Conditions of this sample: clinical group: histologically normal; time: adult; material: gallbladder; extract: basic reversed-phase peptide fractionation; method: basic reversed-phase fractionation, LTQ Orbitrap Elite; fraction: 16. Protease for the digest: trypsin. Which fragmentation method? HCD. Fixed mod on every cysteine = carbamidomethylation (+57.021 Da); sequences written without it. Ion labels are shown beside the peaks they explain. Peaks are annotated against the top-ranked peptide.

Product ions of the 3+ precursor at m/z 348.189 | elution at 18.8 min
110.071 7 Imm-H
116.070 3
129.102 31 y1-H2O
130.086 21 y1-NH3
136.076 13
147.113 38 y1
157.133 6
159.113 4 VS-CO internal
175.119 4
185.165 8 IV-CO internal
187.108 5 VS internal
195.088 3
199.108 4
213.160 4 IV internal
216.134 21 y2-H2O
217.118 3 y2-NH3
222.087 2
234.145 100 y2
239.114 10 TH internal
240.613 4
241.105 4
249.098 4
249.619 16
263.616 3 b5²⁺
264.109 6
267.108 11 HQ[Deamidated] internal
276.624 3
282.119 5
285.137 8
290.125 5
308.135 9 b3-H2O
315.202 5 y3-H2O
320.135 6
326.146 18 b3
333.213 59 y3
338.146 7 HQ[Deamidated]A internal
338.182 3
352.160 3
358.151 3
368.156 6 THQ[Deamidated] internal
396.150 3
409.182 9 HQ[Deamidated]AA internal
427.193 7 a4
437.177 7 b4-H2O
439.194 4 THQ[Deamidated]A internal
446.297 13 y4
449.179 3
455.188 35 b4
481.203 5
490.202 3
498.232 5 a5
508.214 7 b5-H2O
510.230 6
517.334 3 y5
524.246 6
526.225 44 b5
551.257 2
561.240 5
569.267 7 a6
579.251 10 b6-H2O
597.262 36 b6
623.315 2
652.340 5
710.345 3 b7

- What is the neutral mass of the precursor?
  1041.545 Da, i.e. (m/z − 1.00728) × 3.

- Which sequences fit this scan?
  STHQ[Deamidated]AAIVSK
Match probability: 99%

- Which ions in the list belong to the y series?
  y1, y2, y3, y4 and y5.

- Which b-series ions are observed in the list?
  b3, b4, b5, b6 and b7.

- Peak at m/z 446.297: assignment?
  m/z 446.297 = y4; the last 4 residues (IVSK), charge 1+.